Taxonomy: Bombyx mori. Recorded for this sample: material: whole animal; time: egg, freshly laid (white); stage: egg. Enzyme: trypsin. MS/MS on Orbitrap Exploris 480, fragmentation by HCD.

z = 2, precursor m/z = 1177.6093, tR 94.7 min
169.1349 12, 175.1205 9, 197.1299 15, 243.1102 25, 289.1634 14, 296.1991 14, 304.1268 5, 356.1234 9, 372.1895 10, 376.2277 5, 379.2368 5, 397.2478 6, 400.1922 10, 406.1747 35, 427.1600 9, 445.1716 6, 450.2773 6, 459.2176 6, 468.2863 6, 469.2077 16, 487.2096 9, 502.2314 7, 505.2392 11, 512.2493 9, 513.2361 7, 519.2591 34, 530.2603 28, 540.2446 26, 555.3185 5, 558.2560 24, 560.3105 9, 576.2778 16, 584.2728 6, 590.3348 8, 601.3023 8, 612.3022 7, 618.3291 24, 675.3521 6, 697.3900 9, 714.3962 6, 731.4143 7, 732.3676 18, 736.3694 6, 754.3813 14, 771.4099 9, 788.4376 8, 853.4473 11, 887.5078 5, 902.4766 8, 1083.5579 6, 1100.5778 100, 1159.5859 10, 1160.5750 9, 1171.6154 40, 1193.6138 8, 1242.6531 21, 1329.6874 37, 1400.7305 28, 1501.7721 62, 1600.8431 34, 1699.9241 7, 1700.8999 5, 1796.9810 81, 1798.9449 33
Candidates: {"ASN(deam)GGGLPVVTASAAPTGLGVASENR": "90%"}
Molecular formula: C98H164N30O37
Monoisotopic mass: 2353.1874 Da
Mass error: +7.1 ppm
Explained intensity: 57%
Bonds covered: 17 of 25
Protein's organism: Bombyx mori
Measured neutral mass: 2353.204 Da
Order not shown by the fragments: A1-G6, P16-T17, G18-L19, S23-E24
Peak annotations:
175.12: y1 +R
289.16: y2 +N
505.24: y4 +SE
576.28: y5 +A
675.35: y6 +V
732.37: y7 +G
902.48: y9 +GL
1100.58: y11 +PT
1171.62: y12 +A
1242.65: y13 +A
1329.69: y14 +S
1400.73: y15 +A
1501.77: y16 +T
1600.84: y17 +V
1699.92: y18 +V
445.17: b6
558.26: b7 +L
754.38: b9 +PV
853.45: b10 +V
1083.56: y11-NH3
427.16: b6-H2O
540.24: b7-H2O
736.37: b9-H2O
530.26: a7
169.13: PV-CO internal
197.13: PV internal
296.20: PVV internal
397.25: PVVT internal
468.29: PVVTA internal
555.32: PVVTAS internal